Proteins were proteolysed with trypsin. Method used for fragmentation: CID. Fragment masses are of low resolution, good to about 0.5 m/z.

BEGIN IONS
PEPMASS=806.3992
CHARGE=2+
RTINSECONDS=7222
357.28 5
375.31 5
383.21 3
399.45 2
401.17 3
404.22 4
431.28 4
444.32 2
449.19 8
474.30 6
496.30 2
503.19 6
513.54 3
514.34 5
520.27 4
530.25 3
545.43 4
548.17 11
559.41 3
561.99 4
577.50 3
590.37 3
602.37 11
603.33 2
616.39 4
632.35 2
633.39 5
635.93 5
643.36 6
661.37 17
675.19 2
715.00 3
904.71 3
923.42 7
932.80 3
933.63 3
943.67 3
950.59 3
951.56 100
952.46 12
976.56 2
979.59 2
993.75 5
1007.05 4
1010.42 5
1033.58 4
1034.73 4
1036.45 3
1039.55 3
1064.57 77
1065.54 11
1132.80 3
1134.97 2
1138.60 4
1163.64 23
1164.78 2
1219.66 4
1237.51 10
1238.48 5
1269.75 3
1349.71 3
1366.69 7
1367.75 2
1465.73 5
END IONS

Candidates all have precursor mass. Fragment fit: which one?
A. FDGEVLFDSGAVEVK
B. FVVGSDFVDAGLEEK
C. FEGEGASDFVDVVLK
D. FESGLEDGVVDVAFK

Choice A, FDGEVLFDSGAVEVK. Matched b and y fragment ions: 18 for A, 4 for B, 3 for C and 2 for D.

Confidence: secure
Fragment annotation: 951.56 (y9), 1064.57 (y10), 1163.64 (y11), 661.37 (b6), 952.46 (y9 isotope), 1065.54 (y10 isotope), 548.17 (b5), 602.37 (y6), 1237.51 (b12), 449.19 (b4), 923.42 (b8), 1366.69 (b13), 643.36 (b6-H2O), 474.30 (y4), 357.28 (y3-H2O), 1465.73 (b14), 1010.42 (b9), 375.31 (y3), 633.39 (a6), 1238.48 (b12 isotope), 431.28 (b4-H2O), 545.43 (y5), 1138.60 (b11), 1219.66 (b12-H2O), 520.27 (a5), 1349.71 (y13), 530.25 (b5-H2O), 603.33 (y6 isotope), 1164.78 (y11 isotope), 1367.75 (b13 isotope)